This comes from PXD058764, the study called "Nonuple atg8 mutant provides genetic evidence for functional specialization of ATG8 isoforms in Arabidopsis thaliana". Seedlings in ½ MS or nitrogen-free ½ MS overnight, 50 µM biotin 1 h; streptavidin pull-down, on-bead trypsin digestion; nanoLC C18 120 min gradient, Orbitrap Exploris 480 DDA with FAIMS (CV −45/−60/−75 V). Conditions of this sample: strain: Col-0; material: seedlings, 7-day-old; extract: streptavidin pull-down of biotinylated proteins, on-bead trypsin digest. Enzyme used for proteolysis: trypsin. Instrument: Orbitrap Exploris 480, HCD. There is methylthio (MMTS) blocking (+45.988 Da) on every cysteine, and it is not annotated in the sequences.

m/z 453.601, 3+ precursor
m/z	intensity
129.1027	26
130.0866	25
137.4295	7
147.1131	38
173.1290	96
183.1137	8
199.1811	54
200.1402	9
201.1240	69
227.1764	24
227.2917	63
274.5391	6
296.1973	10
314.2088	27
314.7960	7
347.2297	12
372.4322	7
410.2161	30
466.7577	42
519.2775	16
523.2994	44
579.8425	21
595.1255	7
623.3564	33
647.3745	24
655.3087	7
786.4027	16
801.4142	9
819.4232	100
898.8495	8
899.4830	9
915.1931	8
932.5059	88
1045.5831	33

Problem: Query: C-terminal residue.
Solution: It is lysine (K).

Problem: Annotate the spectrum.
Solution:
129.10 y1-H2O
130.09 y1-NH3
147.11 y1
173.13 a2
183.11 b2-H2O
199.18 int(II-CO)
201.12 b2
227.18 int(II)
296.20 b3-H2O
314.21 b3
347.23 y3
410.22 y8++
466.76 y9++
519.28 y5
523.30 y10++
579.84 y11++
623.36 y12++
647.37 y6
801.41 y8-H2O
819.42 y8
932.51 y9
1045.58 y10

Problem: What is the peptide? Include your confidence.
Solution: LSIILGDKGDSLK [0.99]

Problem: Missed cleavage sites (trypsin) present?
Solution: Count: 1. Location: after K8.

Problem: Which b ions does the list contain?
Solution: b2 and b3.

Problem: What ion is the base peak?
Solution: The signal at m/z 819.4232 corresponds to y8, namely the last 8 residues (GDKGDSLK), charge 1+.